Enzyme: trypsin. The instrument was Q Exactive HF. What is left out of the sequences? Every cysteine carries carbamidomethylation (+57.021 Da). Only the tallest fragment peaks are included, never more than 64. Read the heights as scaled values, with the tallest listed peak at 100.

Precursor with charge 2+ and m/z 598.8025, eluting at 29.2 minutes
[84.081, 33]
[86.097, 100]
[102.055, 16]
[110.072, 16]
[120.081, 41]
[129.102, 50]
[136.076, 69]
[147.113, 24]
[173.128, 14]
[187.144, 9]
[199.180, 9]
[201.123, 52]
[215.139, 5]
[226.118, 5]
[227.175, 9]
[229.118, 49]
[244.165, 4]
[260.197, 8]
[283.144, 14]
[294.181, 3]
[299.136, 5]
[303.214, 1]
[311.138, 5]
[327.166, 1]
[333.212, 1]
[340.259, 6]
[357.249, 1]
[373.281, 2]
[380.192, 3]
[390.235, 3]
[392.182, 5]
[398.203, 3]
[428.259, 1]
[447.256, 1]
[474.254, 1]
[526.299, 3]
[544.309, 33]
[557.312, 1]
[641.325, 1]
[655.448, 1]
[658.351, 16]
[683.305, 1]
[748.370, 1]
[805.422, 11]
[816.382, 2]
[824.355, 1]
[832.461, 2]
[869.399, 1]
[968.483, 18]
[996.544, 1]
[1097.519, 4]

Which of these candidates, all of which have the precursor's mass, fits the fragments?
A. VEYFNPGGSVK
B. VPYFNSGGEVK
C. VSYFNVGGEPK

Option: A; peptide: VEYFNPGGSVK. How many b and y ions match? 11 for A, 2 for B and 3 for C.

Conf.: 0.99
Fragment annotation: imm K-NH3 at 84.081, imm E at 102.055, imm F at 120.081, y1-H2O at 129.102, imm Y at 136.076, y1 at 147.113, a2 at 201.123, b2 at 229.118, YF-CO internal at 283.144, PGGS internal at 299.136, YF internal at 311.138, y3 at 333.212, y4 at 390.235, b3 at 392.182, PGGSV internal at 398.203, y5 at 447.256, y6-H2O at 526.299, y6 at 544.309, y7-NH3 at 641.325, y7 at 658.351, y8 at 805.422, y9 at 968.483, y10 at 1097.519